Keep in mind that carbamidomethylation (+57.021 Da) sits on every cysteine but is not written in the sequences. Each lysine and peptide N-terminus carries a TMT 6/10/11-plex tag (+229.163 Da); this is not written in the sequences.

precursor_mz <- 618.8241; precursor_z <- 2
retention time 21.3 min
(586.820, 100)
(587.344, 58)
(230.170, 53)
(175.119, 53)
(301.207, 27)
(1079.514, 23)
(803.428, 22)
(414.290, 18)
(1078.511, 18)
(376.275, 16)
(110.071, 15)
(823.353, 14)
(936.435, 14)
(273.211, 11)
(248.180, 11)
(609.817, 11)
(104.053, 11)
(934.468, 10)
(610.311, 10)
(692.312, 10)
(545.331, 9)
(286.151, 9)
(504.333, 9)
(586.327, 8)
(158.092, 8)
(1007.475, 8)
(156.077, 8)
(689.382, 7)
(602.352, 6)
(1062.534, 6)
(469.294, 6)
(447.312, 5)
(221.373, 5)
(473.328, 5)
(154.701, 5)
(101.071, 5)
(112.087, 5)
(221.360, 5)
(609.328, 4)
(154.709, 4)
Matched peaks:
| m/z | ion |
|---|---|
| 175.119 | y1 +R |
| 692.312 | y6 |
| 823.353 | y7 +M |
| 936.435 | y8 +L |
| 301.207 | b1 +A |
| 414.290 | b2 +L |
| 545.331 | b3 +M |
| 602.352 | b4 +G |
| 689.382 | b5 +S |
| 803.428 | b6 +N |
| 934.468 | b7 +M |
| 1062.534 | b8 +Q |
| 158.092 | y1-17 |
| 286.151 | y2-17 |
| 273.211 | a1 |
| 609.817 | precursor-18^2+ |
| 610.311 | precursor-17^2+ |
| 101.071 | Q immonium |
| 104.053 | M immonium |
| 112.087 | R-17 immonium |
| 230.170 | tag ion |
Sequence: ALMGSNMQR 99%
Error: +1.5 ppm | Matched intensity: 51% | Backbone bonds with an ion: 8 of 8 | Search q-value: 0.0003 | Source protein: DNA-directed RNA polymerase subunit beta (rpoB, A0ABX6NLD5) | Location: 678-686 | Protein's organism: Oceanidesulfovibrio marinus | Order not shown by the fragments: none

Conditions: The sample originates from Oceanidesulfovibrio marinus. Sample details: run type: fraction series; strain: CS1; material: cells. The digesting enzyme was trypsin. For these measurements the instrument was Q Exactive Plus and fragmentation was done by HCD.